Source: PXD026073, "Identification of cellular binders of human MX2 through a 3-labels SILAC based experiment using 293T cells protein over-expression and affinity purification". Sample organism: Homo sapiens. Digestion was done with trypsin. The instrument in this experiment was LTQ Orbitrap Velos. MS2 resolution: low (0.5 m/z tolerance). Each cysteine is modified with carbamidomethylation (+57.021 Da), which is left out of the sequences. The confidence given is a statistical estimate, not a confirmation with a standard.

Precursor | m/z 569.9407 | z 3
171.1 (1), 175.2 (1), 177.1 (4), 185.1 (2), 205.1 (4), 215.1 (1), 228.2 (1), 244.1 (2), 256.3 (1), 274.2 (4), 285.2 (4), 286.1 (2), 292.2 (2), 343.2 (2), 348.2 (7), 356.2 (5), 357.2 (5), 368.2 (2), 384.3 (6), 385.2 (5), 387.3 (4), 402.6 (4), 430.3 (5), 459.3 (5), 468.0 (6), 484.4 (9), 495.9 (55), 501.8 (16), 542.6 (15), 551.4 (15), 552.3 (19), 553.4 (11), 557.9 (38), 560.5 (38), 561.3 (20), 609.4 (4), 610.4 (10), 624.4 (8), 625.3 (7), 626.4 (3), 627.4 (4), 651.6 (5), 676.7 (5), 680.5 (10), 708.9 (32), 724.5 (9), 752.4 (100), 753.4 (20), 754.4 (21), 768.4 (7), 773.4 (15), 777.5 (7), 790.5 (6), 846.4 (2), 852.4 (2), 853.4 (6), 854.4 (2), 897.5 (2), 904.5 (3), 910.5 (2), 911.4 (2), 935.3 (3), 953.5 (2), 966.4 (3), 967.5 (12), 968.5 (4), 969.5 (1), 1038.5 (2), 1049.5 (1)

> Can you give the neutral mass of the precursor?
Neutral mass: 1706.800 Da; formula: (m/z − 1.00728) × 3.

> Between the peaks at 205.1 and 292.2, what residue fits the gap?
It works out to 87.1, which fits serine (S) (residue mass 87.0).

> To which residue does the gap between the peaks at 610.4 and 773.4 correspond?
The peaks are 163.0 apart, matching tyrosine (Y) with residue mass 163.1.

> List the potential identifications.
1. GFSGGM[Oxidation]K[Label:13C(6)15N(2)]DMYDQVLK[Label:13C(6)15N(2)]	95%

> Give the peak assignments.
y13 2+: 752.4
y12 2+: 708.9
y6: 773.4
y5: 610.4
y11 2+: 680.5
b14 2+: 777.5
y6 2+: 387.3
b2: 205.1
a2: 177.1
b3-H2O: 274.2
y7: 904.5
b9: 935.3
b3: 292.2

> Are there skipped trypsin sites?
Count: 0.

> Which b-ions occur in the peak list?
b2, b3, b9 and b14.